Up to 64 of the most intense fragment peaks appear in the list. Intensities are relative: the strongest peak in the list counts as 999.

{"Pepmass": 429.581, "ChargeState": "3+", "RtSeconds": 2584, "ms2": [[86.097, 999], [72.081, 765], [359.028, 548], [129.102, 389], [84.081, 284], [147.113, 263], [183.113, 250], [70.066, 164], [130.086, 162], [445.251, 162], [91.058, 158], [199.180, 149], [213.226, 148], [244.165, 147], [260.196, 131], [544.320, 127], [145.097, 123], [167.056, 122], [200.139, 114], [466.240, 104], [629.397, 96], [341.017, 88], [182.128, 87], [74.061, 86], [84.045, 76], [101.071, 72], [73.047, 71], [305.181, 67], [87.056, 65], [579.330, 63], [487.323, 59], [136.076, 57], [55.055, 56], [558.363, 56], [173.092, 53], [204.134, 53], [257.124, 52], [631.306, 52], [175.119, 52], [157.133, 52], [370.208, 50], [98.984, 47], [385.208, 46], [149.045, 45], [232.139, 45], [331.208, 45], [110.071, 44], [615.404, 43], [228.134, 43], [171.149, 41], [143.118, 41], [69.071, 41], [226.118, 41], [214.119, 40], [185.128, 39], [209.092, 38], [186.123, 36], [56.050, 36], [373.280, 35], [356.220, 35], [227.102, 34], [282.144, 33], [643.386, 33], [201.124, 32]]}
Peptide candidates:
1) MKPSTVVVNVGR, firm
Modifications: none; Molecular formula: C55H99N17O16S; Calculated mass: 1285.7176 Da; Share of listed intensity explained: 24%; Cleavages seen: 6 of 11; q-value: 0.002; Neutral mass: 1285.721 Da; Order taken from the database: M1-V6
Ions assigned: imm P (70.07), imm V (72.08), imm T (74.06), imm K-NH3 (84.08), imm N (87.06), y1 (175.12), y2 (232.14), y3 (331.21), y4 (445.25), y5 (544.32), y6 (643.39)
Another precursor seems to contribute: QVAANILK/2 at m/z 428.77, with y1 (147.11), b2 (228.13), y2 (260.20), b4 (370.21), y3 (373.28), y4 (487.32), y5 (558.36), y6 (629.40)

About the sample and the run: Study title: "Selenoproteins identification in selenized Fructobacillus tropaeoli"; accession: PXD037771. Derived from Fructobacillus tropaeoli. Sample details: strain: CRL 2034; material: cell-free extract; medium: MRSf; time: 24 h growth; extract: size-exclusion chromatography selenium peak fraction, trypsin digest. The peptides come from proteins digested with trypsin. Instrument: Q Exactive HF, HCD.